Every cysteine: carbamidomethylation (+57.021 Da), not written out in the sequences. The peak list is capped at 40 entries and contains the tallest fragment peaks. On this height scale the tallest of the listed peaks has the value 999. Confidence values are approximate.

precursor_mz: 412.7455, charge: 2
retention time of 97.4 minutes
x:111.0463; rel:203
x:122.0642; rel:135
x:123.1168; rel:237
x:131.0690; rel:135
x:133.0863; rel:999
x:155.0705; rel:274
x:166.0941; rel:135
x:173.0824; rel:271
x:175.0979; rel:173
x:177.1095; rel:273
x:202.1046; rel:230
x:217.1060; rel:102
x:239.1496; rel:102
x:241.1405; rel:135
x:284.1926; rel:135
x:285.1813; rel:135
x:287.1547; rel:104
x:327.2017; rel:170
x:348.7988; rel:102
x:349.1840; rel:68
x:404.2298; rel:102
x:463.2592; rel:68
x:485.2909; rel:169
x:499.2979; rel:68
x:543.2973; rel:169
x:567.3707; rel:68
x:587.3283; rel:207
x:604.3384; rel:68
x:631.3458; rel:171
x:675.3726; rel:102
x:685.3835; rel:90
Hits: unidentified

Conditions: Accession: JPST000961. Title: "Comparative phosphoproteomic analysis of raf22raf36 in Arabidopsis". Species sampled: Arabidopsis thaliana. Peptides were generated by digestion with trypsin. Instrument used: TripleTOF 5600.